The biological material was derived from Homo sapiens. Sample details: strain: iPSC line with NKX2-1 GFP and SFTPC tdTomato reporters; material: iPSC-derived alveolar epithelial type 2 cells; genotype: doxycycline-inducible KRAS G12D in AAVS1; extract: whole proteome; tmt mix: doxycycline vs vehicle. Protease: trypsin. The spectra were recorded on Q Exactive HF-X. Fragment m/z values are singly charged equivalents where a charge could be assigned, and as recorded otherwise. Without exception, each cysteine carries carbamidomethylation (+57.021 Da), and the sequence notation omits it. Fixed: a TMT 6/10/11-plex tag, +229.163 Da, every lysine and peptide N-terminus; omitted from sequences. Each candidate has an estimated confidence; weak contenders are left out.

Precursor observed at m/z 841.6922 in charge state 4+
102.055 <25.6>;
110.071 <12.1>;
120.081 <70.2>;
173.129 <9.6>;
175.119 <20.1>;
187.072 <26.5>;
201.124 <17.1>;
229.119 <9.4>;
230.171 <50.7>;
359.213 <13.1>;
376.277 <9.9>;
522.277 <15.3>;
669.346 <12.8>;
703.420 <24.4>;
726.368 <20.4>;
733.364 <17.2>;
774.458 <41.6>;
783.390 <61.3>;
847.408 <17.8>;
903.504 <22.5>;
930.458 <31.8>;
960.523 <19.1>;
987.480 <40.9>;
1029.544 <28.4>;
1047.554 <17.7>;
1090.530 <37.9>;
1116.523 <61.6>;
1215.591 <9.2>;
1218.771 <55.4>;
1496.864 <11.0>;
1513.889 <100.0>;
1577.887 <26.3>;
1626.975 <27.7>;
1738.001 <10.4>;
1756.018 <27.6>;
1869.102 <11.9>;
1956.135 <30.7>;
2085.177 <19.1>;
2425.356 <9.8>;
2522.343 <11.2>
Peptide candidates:
  EYFGGFGEVESIELPM(+15.99)DNKTNKR (confidence 99%)
Calculated monoisotopic mass: 3362.7425 Da
Explained intensity: 73%
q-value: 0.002
From protein: Heterogeneous nuclear ribonucleoprotein D0 (HNRNPD, Q14103)
Stretches of unproven order: E10-L14, P15-D17, N18-K22
Labelled peaks: y1 = 175.119 | y6 = 1218.771 | y9 = 1577.887 | b1 = 359.213 | b2 = 522.277 | b3 = 669.346 | b4 = 726.368 | b5 = 783.390 | b6 = 930.458 | b7 = 987.480 | b8 = 1116.523 | b9 = 1215.591 | y9-64 = 1513.889 | y10-64 = 1626.975 | y11-64 = 1756.018 | y12-64 = 1869.102 | y13-64 = 1956.135 | y14-64 = 2085.177 | int SI-28 = 173.129 | int GE = 187.072 | int SI = 201.124 | int EV = 229.119 | imm. E = 102.055 | imm. F = 120.081 | tag ion = 230.171